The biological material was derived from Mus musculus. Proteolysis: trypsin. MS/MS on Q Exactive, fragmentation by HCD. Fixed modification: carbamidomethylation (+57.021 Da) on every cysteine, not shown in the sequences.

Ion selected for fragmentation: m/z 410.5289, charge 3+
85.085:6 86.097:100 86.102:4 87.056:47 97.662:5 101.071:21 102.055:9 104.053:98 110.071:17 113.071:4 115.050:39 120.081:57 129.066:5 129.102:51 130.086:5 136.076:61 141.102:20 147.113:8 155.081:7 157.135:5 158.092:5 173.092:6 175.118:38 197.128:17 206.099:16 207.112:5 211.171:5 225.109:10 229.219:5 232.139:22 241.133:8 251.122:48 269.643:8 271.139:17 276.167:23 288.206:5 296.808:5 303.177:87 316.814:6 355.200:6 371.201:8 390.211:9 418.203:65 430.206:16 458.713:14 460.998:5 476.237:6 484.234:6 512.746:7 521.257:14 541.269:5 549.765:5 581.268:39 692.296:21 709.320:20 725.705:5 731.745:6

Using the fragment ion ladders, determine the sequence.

The precursor, m/z 410.5289 with charge state 3+, has neutral mass 1228.565 Da.

y series, C-terminal end first, starting from the mass of water plus a proton (19.018):
y1 175.118: +156.100 = R
y2 232.139: +57.021 = G
y3 303.177: +71.038 = A
y4 418.203: +115.026 = D
y5 581.268: +163.065 = Y
y6 709.320: +128.052 = Q
What is left from the last y ion to MH+: 520.25 = a gap (residues unknown)

Sequence with mass gaps: [520.25 Da]QYDAGR.

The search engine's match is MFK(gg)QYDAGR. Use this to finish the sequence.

Gap 520.25 -> MFK(gg) (520.247)
Peptide mass: 1228.566 Da (calculated).

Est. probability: 99%
Fragment matches:
| m/z | ion |
|---|---|
| 104.053 | M immonium |
| 303.177 | y3 |
| 418.203 | y4 |
| 136.076 | Y immonium |
| 120.081 | F immonium |
| 251.122 | a2 |
| 581.268 | y5 |
| 175.118 | y1 |
| 232.139 | y2 |
| 101.071 | Q immonium |
| 692.296 | y6-17 |
| 709.320 | y6 |
| 521.257 | b3 |
| 390.211 | internal FK(gg) |
| 371.201 | internal K(gg)Q |
| 476.237 | y7^2 |
| 549.765 | y8^2 |
| 158.092 | y1-17 |
| 129.066 | internal AG |